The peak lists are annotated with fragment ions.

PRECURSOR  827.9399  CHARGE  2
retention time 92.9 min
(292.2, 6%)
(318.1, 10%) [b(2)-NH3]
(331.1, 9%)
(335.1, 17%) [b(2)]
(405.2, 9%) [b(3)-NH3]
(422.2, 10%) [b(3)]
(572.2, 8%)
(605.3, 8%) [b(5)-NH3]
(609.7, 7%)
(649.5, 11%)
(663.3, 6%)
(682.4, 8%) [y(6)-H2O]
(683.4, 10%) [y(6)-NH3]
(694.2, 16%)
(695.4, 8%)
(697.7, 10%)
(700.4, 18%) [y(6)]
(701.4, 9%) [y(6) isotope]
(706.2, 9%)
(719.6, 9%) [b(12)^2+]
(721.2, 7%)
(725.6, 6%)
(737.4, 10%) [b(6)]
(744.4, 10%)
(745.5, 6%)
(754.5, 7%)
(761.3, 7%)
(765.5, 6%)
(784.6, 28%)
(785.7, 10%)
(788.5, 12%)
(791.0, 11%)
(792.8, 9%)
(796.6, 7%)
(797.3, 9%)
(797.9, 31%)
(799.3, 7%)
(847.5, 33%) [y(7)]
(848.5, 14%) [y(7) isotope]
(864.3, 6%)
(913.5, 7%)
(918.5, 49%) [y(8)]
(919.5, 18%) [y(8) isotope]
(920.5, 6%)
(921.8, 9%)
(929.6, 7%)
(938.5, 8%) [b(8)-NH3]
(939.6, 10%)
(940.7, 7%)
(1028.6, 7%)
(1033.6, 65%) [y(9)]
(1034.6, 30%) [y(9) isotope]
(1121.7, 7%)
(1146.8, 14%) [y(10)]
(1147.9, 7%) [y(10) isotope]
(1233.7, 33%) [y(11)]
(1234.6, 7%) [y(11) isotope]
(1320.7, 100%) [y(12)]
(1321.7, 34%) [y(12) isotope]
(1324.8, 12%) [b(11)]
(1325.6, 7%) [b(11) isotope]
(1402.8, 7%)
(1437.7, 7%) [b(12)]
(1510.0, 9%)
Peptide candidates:
- YK(carb)SSLDAFQQILAK | 0.80
- (carb)-YKSSLDAFQQILAK | 0.10
Same sequence; the site is what is uncertain.

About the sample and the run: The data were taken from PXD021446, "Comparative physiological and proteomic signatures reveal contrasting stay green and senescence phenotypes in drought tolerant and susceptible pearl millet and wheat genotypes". The study covers Triticum aestivum and [Pennisetum] glaucum subsp. monodii. Sample details: extract: total protein, SDS-PAGE pre-fractionated, in-gel tryptic digest. Peptides were generated by digestion with trypsin. Instrument and fragmentation method: LTQ Orbitrap Elite, CID. Fragment tolerance: 0.5 m/z.